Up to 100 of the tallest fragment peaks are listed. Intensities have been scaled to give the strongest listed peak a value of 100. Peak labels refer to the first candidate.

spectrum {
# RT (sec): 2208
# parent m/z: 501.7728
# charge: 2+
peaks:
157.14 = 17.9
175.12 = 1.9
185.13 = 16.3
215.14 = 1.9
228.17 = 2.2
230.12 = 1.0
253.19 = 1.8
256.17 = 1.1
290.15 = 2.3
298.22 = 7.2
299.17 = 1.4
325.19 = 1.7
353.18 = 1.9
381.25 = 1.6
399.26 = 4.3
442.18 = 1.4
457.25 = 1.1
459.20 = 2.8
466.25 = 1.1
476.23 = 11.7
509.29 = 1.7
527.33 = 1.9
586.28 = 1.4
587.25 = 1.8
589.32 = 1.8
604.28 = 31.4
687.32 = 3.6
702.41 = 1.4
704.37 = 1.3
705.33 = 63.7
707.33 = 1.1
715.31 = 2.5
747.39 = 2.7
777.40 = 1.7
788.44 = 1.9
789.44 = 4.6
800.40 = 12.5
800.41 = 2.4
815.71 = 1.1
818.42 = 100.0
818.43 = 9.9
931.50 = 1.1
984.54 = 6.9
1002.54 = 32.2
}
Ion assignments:
476.23: y_3 +WDR
604.28: y_4 +Q
705.33: y_5 +T
353.18: y_5++
818.42: y_6 +L
931.50: y_7 +I
466.25: y_7++
185.13: b_2 +AI
399.26: b_4 +LT
459.20: y_3-NH3
586.28: y_4-H2O
587.25: y_4-NH3
687.32: y_5-H2O
800.40: y_6-H2O
457.25: y_7-H2O++
381.25: b_4-H2O
157.14: a_2
1002.54: precursor
230.12: int TQ
Potential peptides:
#1 AILTQWDR (prob. 99%)
Molecular formula: C45H71N13O13
Backbone bonds with an ion: 5 of 7
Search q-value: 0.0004
Neutral mass: 1001.531 Da
Order not shown by the fragments: W6-R8

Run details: Digestion protease: trypsin.